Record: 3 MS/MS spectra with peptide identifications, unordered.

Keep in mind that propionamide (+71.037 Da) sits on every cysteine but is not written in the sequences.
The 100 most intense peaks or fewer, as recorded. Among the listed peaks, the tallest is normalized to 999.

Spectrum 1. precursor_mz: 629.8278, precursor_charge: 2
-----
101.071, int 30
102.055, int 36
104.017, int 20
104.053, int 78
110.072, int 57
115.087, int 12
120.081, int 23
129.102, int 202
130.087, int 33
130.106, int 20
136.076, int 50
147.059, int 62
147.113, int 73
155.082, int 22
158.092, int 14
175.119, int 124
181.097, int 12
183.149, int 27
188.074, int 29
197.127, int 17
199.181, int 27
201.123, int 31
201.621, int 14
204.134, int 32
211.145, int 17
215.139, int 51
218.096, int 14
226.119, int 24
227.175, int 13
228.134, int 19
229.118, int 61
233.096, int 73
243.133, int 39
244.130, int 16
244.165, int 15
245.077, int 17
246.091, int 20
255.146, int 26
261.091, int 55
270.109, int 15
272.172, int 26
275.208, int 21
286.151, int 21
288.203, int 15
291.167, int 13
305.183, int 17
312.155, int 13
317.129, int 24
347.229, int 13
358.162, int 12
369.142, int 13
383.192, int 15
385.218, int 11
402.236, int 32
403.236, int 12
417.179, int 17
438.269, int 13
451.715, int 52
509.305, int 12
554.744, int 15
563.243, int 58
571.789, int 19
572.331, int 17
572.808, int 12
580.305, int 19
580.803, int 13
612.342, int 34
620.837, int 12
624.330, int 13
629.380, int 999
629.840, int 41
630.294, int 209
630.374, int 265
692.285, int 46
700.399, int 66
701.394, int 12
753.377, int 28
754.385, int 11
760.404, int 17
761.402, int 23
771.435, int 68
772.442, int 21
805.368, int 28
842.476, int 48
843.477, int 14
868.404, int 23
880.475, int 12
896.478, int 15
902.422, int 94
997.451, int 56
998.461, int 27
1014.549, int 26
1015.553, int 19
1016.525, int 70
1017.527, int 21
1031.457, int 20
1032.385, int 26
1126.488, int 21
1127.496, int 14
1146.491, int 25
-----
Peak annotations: 147.113 (y1), 347.229 (y3), 700.399 (y7), 771.435 (y8), 842.476 (y9), 1016.525 (y10), 243.133 (b2), 417.179 (b3), 129.102 (y1-H2O), 130.087 (y1-NH3), 215.139 (a2), 101.071 (imm. Q), 102.055 (imm. E), 130.106 (y1-H2O 13C), 772.442 (y8 13C), 843.477 (y9 13C), 1017.527 (y10 13C)
Proposed peptide: LECAAAGPQSLK [confident, 99%]
PTMs: only the fixed ones; Monoisotopic mass: 1257.6387 Da; Error: +1.8 ppm; Protein: Fibronectin type III domain-containing protein 3B (FNDC3B, Q53EP0); Organism: Homo sapiens

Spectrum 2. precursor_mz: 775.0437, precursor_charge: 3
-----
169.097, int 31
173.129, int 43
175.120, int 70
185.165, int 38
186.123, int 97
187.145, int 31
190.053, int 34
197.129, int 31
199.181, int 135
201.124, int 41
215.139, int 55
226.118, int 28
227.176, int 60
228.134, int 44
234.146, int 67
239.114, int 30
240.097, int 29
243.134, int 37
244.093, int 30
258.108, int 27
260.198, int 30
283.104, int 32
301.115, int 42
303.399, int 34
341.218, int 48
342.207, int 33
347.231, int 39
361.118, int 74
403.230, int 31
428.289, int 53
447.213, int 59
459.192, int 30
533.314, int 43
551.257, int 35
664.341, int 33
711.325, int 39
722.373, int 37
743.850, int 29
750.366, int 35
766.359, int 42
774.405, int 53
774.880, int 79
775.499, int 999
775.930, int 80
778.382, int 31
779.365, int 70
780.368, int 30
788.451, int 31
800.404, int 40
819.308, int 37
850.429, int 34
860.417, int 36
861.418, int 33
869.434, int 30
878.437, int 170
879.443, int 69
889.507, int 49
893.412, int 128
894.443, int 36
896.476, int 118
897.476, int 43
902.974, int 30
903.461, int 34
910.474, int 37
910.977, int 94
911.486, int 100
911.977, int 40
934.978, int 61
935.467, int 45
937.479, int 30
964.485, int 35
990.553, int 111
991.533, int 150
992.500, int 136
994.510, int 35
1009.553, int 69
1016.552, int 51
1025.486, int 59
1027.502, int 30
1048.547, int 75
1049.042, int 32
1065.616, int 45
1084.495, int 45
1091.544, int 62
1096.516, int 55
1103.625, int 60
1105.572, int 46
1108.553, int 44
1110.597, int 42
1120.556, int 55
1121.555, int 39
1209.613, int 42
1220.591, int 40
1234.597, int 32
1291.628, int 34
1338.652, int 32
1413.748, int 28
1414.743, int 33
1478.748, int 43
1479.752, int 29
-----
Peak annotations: 234.146 (y2), 347.231 (y3), 788.451 (y7), 889.507 (y8), 990.553 (y9), 1103.625 (y10), 361.118 (b3), 819.308 (b7), 428.289 (y4-H2O), 215.139 (y4-NH3++)
Proposed peptide: ADCPTMEAQTTLTTNDIVISK [probable, 90%]
PTMs: only the fixed ones; Monoisotopic mass: 2322.1083 Da; Error: +0.4 ppm; Protein: Protein Red (IK, Q13123); Organism: Homo sapiens

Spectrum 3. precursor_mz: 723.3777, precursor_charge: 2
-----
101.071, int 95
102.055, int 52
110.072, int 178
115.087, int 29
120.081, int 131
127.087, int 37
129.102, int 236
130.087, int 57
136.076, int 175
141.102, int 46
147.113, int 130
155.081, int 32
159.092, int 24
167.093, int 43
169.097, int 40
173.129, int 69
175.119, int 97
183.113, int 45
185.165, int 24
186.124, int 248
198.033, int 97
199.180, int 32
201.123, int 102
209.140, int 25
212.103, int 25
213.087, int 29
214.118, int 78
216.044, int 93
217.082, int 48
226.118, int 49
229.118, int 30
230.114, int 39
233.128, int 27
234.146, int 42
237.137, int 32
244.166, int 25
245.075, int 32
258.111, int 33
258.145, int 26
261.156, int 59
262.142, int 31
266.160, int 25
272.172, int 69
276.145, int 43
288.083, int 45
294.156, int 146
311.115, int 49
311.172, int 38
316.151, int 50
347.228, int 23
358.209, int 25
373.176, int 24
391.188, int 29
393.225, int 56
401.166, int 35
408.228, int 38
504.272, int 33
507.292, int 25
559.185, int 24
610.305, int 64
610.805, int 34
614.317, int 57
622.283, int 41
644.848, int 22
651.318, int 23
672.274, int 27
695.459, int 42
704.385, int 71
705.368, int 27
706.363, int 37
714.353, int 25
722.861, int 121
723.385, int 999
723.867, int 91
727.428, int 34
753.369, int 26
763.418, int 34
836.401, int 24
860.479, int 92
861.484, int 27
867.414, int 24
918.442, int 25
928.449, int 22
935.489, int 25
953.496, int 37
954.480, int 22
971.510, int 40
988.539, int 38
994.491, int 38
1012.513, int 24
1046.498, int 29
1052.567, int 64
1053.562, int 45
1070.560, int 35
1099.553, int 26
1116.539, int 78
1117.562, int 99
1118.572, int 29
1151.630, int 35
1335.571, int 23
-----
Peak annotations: 147.113 (y1), 262.142 (y2), 391.188 (y3), 504.272 (y4), 704.385 (y6), 860.479 (y8), 988.539 (y9), 1117.562 (y10), 201.123 (b2), 129.102 (y1-H2O), 130.087 (y1-NH3), 373.176 (y3-H2O), 393.225 (y7-H2O++), 971.510 (y9-NH3), 1099.553 (y10-H2O), 614.317 (y11-H2O++), 183.113 (b2-H2O), 311.172 (b3-H2O), 173.129 (a2), 723.385 (p++), 101.071 (imm. Q), 102.055 (imm. E), 861.484 (y8 13C), 1118.572 (y10 13C)
Proposed peptide: VTQEQGVSLLEDK [confident, 99%]
PTMs: none; Monoisotopic mass: 1444.7409 Da; Error: -0.1 ppm; Protein: Unconventional myosin-IXb (MYO9B, Q13459); Organism: Homo sapiens

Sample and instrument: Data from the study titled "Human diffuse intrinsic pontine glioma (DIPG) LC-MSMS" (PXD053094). Material from Homo sapiens was analysed. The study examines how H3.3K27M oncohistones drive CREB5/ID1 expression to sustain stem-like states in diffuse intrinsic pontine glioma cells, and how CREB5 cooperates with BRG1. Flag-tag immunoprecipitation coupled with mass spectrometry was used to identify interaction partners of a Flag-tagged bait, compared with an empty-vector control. Proteins were cut into peptides with trypsin. Run on Q Exactive HF, fragmented with HCD.